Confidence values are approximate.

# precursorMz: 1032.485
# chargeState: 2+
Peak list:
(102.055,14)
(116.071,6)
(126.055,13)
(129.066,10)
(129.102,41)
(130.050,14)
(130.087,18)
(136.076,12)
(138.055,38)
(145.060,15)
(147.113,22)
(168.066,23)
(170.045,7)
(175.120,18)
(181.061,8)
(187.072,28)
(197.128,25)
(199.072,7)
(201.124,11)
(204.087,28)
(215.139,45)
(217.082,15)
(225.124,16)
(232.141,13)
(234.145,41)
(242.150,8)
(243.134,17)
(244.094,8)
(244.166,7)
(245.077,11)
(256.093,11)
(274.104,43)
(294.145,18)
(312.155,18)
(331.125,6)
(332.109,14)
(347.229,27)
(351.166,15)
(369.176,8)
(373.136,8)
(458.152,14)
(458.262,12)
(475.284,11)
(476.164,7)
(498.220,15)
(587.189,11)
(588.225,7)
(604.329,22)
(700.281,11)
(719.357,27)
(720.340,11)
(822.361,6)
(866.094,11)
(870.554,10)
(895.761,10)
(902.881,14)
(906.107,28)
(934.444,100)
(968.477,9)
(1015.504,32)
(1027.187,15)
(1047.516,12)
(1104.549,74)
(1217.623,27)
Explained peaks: y1 (147.113); y2 (234.145); y3 (347.229); y4 (475.284); y5 (604.329); y6 (719.357); y8 (934.444); y10 (1104.549); y11 (1217.623); b2 (243.134); y1-H2O (129.102); y1-NH3 (130.087); y4-NH3 (458.262); b2-H2O (225.124); b3-H2O (312.155); b4-H2O (369.176); b5-H2O (498.220); b7-H2O (700.281); a1 (102.055); a2 (215.139); internal-SG (145.060); internal-GE (187.072); internal-ES-H2O (199.072); internal-LS (201.124); internal-ES (217.082); internal-QL (242.150); internal-QD (244.094); internal-DE (245.077); internal-SGE-H2O (256.093); internal-SGE (274.104); internal-SQD (331.125); internal-ESD (332.109); internal-QDE (373.136)
Match: ELSGESDELGISQDEQLSK (high, 99%)
Modified residues: none | Monoisotopic mass: 2062.9542 Da | Bonds covered: 10 of 18 | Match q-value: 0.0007 | From protein: SH3 domain-containing kinase-binding protein 1 (SH3KBP1, Q96B97) | Residues: 154-172 | Protein's organism: Homo sapiens

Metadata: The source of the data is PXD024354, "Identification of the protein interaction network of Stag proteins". The sample was taken from Homo sapiens. Sample details: strain: HCT116 RAD21-mAID-mClover OsTIR1; material: chromatin-bound protein immunoprecipitate. Protease: trypsin. Spectra from Q Exactive. The software merged each recognised isotope cluster into one peak at charge 1.